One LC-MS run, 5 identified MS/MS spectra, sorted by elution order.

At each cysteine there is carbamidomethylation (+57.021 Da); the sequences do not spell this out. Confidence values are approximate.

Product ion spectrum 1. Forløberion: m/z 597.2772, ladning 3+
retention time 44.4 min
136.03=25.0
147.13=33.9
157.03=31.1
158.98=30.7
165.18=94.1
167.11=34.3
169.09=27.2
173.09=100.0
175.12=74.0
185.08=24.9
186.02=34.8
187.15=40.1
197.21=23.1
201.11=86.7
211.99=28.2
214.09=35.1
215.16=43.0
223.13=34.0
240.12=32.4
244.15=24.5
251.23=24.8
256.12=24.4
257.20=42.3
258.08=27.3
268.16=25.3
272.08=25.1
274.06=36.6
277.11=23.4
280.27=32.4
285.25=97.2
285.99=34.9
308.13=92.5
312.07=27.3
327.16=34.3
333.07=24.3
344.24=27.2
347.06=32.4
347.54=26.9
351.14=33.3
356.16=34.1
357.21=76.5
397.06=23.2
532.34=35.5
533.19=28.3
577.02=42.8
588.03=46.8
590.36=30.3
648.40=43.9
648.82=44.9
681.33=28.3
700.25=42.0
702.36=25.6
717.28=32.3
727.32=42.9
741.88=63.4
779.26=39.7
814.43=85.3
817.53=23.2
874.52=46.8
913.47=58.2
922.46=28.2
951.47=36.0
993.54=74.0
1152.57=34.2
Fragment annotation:
| m/z | ion |
|---|---|
| 175.12 | y(1) +R |
| 333.07 | y(3) +SA |
| 167.11 | y(3)^2 |
| 590.36 | y(6) +GSI |
| 727.32 | y(7) +H |
| 814.43 | y(8) +S |
| 913.47 | y(9) +V |
| 1152.57 | y(12) +PAA |
| 577.02 | y(12)^2 |
| 648.82 | y(14)^2 +GS |
| 741.88 | y(16)^2 +GE |
| 308.13 | b(2) +FC |
| 532.34 | b(11)^2 |
| 717.28 | b(7)-H2O |
Sequences that fit:
1) FCGEGSPAAVSHGSISAR - 99%
Backbone bonds with an ion: 9 of 17; Species: Prymnesium parvum; Stretches of unproven order: F1-C2, G3-E4, G5-S6, P7-A9, G13-I15, S16-A17

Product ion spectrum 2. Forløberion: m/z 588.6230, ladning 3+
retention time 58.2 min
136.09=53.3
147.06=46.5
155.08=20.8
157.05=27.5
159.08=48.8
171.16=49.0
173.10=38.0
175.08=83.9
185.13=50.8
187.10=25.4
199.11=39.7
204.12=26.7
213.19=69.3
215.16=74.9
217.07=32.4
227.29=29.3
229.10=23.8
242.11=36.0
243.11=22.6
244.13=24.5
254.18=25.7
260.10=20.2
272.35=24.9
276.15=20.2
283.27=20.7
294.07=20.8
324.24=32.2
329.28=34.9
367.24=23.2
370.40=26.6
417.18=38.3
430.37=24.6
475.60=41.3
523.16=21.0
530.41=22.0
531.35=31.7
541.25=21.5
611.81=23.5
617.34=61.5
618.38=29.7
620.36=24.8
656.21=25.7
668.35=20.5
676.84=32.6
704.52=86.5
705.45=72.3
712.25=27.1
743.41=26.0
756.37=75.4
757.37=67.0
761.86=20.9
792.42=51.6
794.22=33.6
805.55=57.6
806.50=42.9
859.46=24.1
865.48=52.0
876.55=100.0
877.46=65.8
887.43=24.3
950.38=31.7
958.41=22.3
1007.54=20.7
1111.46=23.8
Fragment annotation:
| m/z | ion |
|---|---|
| 175.08 | y(1) +R |
| 417.18 | y(3) +LE |
| 704.52 | y(6) +SSL |
| 805.55 | y(7) +T |
| 876.55 | y(8) +A |
| 1007.54 | y(9) +M |
| 611.81 | y(11)^2 +NT |
| 329.28 | b(3) +KAE |
| 541.25 | b(5) +PD |
| 756.37 | b(7) +NT |
| 887.43 | b(8) +M |
| 958.41 | b(9) +A |
| 523.16 | b(5)-H2O |
| 530.41 | y(4) or b(10)^2 |
| 617.34 | y(5) or b(12)^2 |
| 859.46 | y(8)-NH3 or a(8) |
| 877.46 | y(8) isotope |
Sequences that fit:
1) KAEPDNTMATSSLLER with an M+1 precursor - 99%
Backbone bonds with an ion: 8 of 15; Species: Prymnesium parvum; Stretches of unproven order: K1-E3, P4-D5, N6-T7, S11-L13, L14-E15

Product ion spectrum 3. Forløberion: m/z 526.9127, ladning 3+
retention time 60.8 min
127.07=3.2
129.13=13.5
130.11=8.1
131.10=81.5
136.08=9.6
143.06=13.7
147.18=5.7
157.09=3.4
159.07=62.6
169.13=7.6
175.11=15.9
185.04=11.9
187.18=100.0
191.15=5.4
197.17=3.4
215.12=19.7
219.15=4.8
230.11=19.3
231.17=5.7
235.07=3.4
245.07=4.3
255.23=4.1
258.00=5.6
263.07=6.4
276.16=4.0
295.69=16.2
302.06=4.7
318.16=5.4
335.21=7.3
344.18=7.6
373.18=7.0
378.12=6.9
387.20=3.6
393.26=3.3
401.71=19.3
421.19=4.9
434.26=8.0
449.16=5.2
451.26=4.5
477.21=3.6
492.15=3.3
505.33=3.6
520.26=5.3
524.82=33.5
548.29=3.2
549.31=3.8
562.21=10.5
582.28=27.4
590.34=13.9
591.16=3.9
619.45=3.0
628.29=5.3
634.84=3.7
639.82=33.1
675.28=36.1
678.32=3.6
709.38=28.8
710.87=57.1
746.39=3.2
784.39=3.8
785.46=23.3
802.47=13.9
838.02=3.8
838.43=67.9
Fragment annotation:
| m/z | ion |
|---|---|
| 175.11 | y(1) +R |
| 590.34 | y(4) +MQR |
| 295.69 | y(4)^2 |
| 802.47 | y(6) +PD |
| 401.71 | y(6)^2 |
| 451.26 | y(7)^2 +V |
| 524.82 | y(8)^2 +F |
| 582.28 | y(9)^2 +D |
| 639.82 | y(10)^2 +D |
| 675.28 | y(11)^2 +A |
| 710.87 | y(12)^2 +A |
| 746.39 | y(13)^2 +A |
| 159.07 | b(2) +SA |
| 230.11 | b(3) +A |
| 678.32 | b(7) |
| 784.39 | y(6)-H2O |
| 785.46 | y(6)-NH3 |
| 131.10 | a(2) |
| 591.16 | y(4) isotope |
Sequences that fit:
1) SAAADDFVPDMQRR - 99%
Backbone bonds with an ion: 10 of 13; Species: Prymnesium parvum; Stretches of unproven order: P9-D10, M11-R13

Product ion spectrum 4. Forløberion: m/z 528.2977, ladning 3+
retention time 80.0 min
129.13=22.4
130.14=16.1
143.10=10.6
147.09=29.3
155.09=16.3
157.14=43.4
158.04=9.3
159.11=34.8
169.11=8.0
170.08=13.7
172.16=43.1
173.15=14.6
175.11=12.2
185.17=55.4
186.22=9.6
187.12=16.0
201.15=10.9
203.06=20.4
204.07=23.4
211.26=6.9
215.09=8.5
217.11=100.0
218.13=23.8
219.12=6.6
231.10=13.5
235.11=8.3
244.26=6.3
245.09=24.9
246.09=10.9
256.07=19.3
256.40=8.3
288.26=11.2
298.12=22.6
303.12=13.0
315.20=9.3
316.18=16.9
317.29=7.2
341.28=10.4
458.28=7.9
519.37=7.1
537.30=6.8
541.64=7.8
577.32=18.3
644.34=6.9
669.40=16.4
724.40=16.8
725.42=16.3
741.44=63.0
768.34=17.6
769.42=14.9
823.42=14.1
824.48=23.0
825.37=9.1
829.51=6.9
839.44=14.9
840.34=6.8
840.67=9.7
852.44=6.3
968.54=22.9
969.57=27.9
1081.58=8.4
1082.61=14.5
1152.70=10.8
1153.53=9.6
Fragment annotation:
| m/z | ion |
|---|---|
| 147.09 | y(1) +K |
| 303.12 | y(3) +GV |
| 768.34 | y(7) |
| 839.44 | y(8) +A |
| 968.54 | y(9) +E |
| 1081.58 | y(10) +L |
| 541.64 | y(10)^2 |
| 1152.70 | y(11) +A |
| 245.09 | b(2) +ML |
| 316.18 | b(3) +A |
| 129.13 | y(1)-H2O |
| 298.12 | b(3)-H2O |
| 724.40 | b(7)-H2O |
| 217.11 | a(2) |
| 840.34 | y(8) isotope |
| 1153.53 | y(11) isotope |
Sequences that fit:
1) MLALALEAPRPDGVK with an M+2 precursor - 99%
Backbone bonds with an ion: 9 of 14; Species: Prymnesium parvum; Stretches of unproven order: M1-L2, P9-D12, G13-V14

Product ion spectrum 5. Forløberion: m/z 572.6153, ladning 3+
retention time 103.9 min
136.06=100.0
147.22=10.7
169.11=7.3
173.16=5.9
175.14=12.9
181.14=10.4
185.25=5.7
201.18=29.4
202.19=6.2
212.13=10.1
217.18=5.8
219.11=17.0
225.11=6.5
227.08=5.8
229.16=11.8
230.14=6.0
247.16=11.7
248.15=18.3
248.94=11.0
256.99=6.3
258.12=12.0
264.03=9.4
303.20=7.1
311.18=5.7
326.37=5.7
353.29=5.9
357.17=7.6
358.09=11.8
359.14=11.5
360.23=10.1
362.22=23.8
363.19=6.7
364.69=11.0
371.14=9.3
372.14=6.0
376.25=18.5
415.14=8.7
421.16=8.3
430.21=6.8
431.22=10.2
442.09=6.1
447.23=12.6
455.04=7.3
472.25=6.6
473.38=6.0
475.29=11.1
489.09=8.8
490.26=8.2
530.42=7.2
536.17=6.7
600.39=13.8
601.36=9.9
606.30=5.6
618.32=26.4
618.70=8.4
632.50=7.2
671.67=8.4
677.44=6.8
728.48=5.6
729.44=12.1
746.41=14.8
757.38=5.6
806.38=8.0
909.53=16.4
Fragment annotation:
| m/z | ion |
|---|---|
| 147.22 | y(1) +K |
| 248.15 | y(2) +T |
| 376.25 | y(3) +Q |
| 618.32 | y(5) +EI |
| 746.41 | y(6) +Q |
| 909.53 | y(7) +Y |
| 247.16 | b(2) +FV |
| 362.22 | b(3) +D |
| 475.29 | b(4) +L |
| 606.30 | b(5) +M |
| 806.38 | b(7) +AE |
| 600.39 | y(5)-H2O |
| 728.48 | y(6)-H2O |
| 729.44 | y(6)-NH3 |
| 229.16 | b(2)-H2O |
| 219.11 | a(2) |
| 136.06 | immonium Y |
| 363.19 | b(3) isotope |
Sequences that fit:
1) FVDLMAEYQEIQTK with an M+1 precursor - 99%
Backbone bonds with an ion: 10 of 13; Species: Prymnesium parvum; Stretches of unproven order: F1-V2, A6-E7, E10-I11

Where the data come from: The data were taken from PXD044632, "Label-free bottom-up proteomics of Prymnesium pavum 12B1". The sample was obtained from Prymnesium parvum. Bottom-up label-free proteomics of the haptophyte alga Prymnesium parvum strain 12B1, aimed at finding tryptic peptides that confirm expression of the putative giant PKZILLA polyketide synthase proteins. One cell pellet was digested and injected three times as technical replicates. Sample details: strain: 12B1; material: lyophilized cell pellet; extract: tryptic peptides (urea/SDS lysate). Proteolysis was carried out with trypsin. The measurements used Orbitrap Fusion as the mass spectrometer and HCD for fragmentation. MS2 resolution: low (0.5 m/z tolerance).